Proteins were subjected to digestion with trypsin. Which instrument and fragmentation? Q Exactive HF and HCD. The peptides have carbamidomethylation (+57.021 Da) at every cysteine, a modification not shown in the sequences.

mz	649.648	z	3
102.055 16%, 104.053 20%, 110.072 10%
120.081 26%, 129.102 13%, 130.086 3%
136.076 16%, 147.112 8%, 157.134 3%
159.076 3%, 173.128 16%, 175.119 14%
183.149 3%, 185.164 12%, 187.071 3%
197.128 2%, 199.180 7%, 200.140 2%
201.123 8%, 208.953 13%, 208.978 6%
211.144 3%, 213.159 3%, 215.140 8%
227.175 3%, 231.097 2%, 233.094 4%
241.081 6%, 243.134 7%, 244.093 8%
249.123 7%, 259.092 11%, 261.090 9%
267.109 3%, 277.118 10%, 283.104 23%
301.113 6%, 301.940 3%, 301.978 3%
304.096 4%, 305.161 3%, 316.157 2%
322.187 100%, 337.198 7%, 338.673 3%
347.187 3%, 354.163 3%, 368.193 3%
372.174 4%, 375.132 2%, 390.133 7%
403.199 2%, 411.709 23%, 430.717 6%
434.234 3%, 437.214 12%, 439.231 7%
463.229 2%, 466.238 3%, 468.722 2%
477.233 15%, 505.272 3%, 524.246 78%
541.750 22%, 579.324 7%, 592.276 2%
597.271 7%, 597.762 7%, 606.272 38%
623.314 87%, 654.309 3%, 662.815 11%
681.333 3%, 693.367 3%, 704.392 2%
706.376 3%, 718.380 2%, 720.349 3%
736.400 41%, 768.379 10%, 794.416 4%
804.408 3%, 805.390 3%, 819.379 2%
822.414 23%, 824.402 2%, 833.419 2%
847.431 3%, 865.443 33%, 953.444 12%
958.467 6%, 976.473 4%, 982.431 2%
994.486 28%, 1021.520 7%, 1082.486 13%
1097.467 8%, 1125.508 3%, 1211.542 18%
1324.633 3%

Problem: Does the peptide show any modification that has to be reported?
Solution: Negative.

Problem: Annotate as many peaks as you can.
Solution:
- y2, 322.187
- y5, 623.314
- y4, 524.246
- y6, 736.400
- b10^2, 606.272
- y7, 865.443
- y8, 994.486
- imm(F), 120.081
- b7, 822.414
- b7^2, 411.709
- b9^2, 541.750
- imm(M), 104.053
- b10, 1211.542
- imm(E), 102.055
- b8^2, 477.233
- y1, 175.119
- b9, 1082.486
- b8, 953.444
- y3, 437.214
- internal LV-CO, 185.164
- b11^2, 662.815
- internal EE, 259.092
- imm(H), 110.072
- internal EM, 261.090
- internal NE, 244.093
- internal EL-CO, 215.140
- b10-NH3^2, 597.762
- b10-H2O^2, 597.271
- b5, 579.324
- b3, 337.198
- internal EL, 243.134
- internal EME, 390.133
- internal EE-H2O, 241.081
- internal EEL, 372.174
- internal EM-CO, 233.094
- y8-H2O, 976.473
- a7, 794.416
- b4, 466.238
- b6, 693.367
- internal HE, 267.109
- b7-NH3, 805.390
- y7-H2O, 847.431
- b11, 1324.633
- b11-NH3^2, 654.309
- y2-NH3, 305.161
- internal LV, 213.159
- b6-NH3^2, 338.673
- b6^2, 347.187
- b7-H2O, 804.408
- b2, 200.140
- b8-NH3^2, 468.722
- internal EE-CO, 231.097
- y6-H2O, 718.380
- b7-NH3^2, 403.199
- internal NEM, 375.132

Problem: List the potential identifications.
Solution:
1) KAHELNEMEELVSDFR (0.99)

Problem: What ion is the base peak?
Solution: At m/z 322.187: y2, corresponding to the last 2 residues (FR), charge 1+.

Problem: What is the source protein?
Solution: Myosin heavy chain-like protein (At4g03620, Q9SY40), residues 197 to 212 (shared; other genes: 1).